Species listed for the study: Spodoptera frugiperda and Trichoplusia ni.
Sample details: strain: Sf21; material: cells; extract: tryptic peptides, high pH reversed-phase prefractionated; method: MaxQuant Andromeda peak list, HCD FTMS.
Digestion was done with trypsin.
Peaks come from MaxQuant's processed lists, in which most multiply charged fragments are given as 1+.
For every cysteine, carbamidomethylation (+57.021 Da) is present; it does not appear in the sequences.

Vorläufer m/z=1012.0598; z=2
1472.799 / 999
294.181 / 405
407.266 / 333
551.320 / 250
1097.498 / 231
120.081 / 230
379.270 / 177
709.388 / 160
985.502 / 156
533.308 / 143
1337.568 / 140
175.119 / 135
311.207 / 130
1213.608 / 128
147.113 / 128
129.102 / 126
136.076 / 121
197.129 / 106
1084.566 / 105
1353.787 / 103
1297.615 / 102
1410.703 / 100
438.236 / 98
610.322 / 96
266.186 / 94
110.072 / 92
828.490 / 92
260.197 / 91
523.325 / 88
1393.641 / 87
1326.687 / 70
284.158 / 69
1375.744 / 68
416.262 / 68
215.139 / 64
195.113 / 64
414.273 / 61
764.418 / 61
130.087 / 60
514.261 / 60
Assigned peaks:
| m/z | ion |
|---|---|
| 147.113 | y1 |
| 260.197 | y2 |
| 764.418 | y6 |
| 1375.744 | y12 |
| 1472.799 | y13 |
| 438.236 | b5 |
| 551.320 | b6 |
| 129.102 | y1-H2O |
| 130.087 | y1-NH3 |
| 533.308 | b6-H2O |
| 523.325 | a6 |
| 294.181 | int. PPV |
| 407.266 | int. PPVI |
| 610.322 | int. PPNSTL |
| 120.081 | imm F |
Peptide call: GSPPVIPPNSTLVFEVELK (fairly high)
Mods: none
Elemental formula: C94H151N21O28
Precursor error: +0.6 ppm
Bond coverage: 6 of 18
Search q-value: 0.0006
Observed mass: 2022.105 Da
Order taken from the database: G1-V5, P8-V13, F14-E17